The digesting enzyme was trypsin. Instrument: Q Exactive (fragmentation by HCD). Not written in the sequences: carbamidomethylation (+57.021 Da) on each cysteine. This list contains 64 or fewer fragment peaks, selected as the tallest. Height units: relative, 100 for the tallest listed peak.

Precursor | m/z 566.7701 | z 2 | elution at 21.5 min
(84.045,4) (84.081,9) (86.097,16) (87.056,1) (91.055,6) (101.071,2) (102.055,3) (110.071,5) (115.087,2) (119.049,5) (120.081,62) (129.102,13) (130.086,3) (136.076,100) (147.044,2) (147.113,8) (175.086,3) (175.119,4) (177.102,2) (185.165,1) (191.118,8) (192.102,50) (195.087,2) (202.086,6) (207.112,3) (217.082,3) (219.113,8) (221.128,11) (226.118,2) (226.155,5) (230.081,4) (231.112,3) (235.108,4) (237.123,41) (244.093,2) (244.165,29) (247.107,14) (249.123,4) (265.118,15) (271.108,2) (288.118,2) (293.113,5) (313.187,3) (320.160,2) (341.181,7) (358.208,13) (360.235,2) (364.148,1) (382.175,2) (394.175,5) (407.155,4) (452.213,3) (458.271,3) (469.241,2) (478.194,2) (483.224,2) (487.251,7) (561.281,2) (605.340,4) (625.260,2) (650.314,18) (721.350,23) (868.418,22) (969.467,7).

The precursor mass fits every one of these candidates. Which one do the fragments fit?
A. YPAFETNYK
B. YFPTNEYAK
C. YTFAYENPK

Which one? C, YTFAYENPK. Matched b and y ions: 2 for A, 2 for B and 10 for C.

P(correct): 99%
Fragment ions: 136.08 imm(Y); 120.08 imm(F); 237.12 a2; 244.17 y2; 721.35 y6; 868.42 y7; 650.31 y5; 265.12 b2; 247.11 b2-H2O; 358.21 y3; 129.10 y1-H2O; 221.13 int(TF-CO); 84.08 imm(K-NH3); 191.12 int(FA-CO); 219.11 int(FA); 147.11 y1; 341.18 y3-NH3; 487.25 y4; 969.47 y8; 226.16 y2-H2O; 394.18 b3-H2O; 293.11 int(YE); 407.16 int(YEN); 84.05 imm(E-H2O); 249.12 int(TF); 235.11 int(AY); 130.09 y1-NH3; 207.11 int(AY-CO); 102.06 imm(E); 231.11 int(TF-H2O); 320.16 int(TFA); 244.09 int(EN); 469.24 y4-H2O; 483.22 b4; 478.19 int(AYEN); 382.18 int(FAY); 364.15 int(AYE); 87.06 imm(N)